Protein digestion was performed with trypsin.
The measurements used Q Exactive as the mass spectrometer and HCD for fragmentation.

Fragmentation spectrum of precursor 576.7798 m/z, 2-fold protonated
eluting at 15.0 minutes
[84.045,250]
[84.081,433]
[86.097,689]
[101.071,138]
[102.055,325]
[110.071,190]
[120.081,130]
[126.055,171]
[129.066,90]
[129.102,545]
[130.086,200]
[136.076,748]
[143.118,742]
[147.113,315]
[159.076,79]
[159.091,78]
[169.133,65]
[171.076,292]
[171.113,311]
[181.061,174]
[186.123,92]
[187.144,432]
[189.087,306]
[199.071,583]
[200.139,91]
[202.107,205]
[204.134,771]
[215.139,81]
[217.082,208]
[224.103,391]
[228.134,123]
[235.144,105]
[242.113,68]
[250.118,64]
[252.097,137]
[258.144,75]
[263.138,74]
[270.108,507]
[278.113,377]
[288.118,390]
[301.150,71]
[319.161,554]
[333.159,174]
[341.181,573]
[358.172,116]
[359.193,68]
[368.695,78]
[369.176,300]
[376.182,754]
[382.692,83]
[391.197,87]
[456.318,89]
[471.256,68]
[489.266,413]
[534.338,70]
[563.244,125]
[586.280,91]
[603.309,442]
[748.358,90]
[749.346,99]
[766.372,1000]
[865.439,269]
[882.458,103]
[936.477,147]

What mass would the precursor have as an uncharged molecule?
(m/z − 1.00728) × 2 = 1151.545 Da.

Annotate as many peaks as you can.
y1 at 147.11, y2 at 204.13, y3 at 319.16, y4 at 376.18, y5 at 489.27, y6 at 603.31, y7 at 766.37, y8 at 865.44, y9 at 936.48, b2 at 217.08, b3 at 288.12, y1-18 at 129.10, y1-17 at 130.09, y2-18 at 186.12, y3-18 at 301.15, y4-18 at 358.17, y6-17 at 586.28, y7-17 at 749.35, b2-18 at 199.07, b3-18 at 270.11, b4-18 at 369.18, a1 at 102.06, a2 at 189.09, internal AV-28 at 143.12, internal SA at 159.08, internal AV at 171.11, internal NL-28 at 200.14, internal NL at 228.13, internal VY-28 at 235.14, internal YN-28 at 250.12, internal SAV at 258.14, internal VY at 263.14, internal YN at 278.11, internal YNL at 391.20, E-18 immonium at 84.05, K-17 immonium at 84.08, L/I immonium at 86.10, Y immonium at 136.08

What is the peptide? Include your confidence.
1. ESAVYNLGN(deam)GK: firm, 99%

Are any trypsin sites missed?
No missed cleavages.